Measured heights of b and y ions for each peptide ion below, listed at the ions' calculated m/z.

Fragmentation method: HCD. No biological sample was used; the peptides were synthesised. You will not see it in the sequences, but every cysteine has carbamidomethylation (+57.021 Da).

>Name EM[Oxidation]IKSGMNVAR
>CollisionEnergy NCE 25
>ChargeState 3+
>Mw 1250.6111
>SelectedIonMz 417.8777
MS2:
173.116/5 y3++
175.119/15 y1
230.137/7 y4++
246.156/81 y2
277.085/7 b2
295.658/5 y5++
345.224/58 y3
367.684/2 y7++
431.732/54 y8++
459.267/100 y4
488.274/57 y9++
561.792/14 y10++
590.308/8 y5
647.329/9 y6
662.318/1 b6
734.361/41 y7
793.358/2 b7

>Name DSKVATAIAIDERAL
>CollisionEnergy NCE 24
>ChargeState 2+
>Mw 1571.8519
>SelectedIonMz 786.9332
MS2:
331.161/1 b3
430.230/3 b4
488.283/1 y4
501.267/1 b5
602.314/1 b6
603.310/2 y5
673.352/2 b7
716.394/1 y6
729.420/4 y14++
786.436/99 b8
787.431/100 y7
900.515/3 y8
971.552/2 y9
1072.600/3 y10
1085.584/1 b11
1143.637/4 y11
1242.705/2 y12

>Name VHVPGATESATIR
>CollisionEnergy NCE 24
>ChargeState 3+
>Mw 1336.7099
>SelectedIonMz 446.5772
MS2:
175.119/7 y1
230.648/2 y4++
237.135/22 b2
274.164/6 y5++
281.161/2 b6++
288.203/8 y2
331.685/6 b7++
336.203/37 b3
389.209/5 y7++
389.251/36 y3
396.206/3 b8++
439.722/3 b9++
460.288/36 y4
490.277/12 b5
501.764/3 y10++
547.320/100 y5
551.299/1 y11++
561.314/44 b6
662.362/14 b7
676.362/32 y6
777.410/4 y7
791.405/9 b8
878.437/1 b9

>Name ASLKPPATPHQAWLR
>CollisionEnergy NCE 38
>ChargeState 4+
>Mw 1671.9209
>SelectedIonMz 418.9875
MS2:
159.076/22 b2
175.119/57 y1
249.158/2 b5++
288.203/18 y2
297.684/3 b6++
392.881/3 y10+++
400.255/6 b4
405.722/71 y6++
425.232/5 y11+++
454.248/55 y7++
474.282/24 y3
497.308/17 b5
500.782/2 b10++
504.772/10 y8++
540.291/6 y9++
545.319/61 y4
588.817/37 y10++
600.330/1 b12++
637.344/45 y11++
665.398/3 b7
673.378/87 y5
810.437/34 y6
907.490/100 y7
1008.537/16 y8
1079.574/21 y9
1176.627/32 y10

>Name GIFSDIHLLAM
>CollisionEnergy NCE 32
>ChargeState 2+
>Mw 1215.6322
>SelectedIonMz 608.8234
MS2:
150.058/100 y1
171.113/52 b2
221.095/67 y2
318.181/11 b3
334.180/2 y3
405.213/2 b4
442.237/1 b8++
447.264/3 y4
520.240/3 b5
584.323/28 y5
633.324/5 b6
697.407/18 y6
770.383/25 b7
812.433/14 y7
883.467/46 b8
899.466/39 y8
996.551/32 b9
1046.534/46 y9
1067.588/17 b10

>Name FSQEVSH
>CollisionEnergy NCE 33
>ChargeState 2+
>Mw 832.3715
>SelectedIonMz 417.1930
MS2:
156.077/87 y1
235.108/16 b2
243.109/100 y2
342.177/32 y3
471.220/30 y4
599.278/11 y5
686.310/46 y6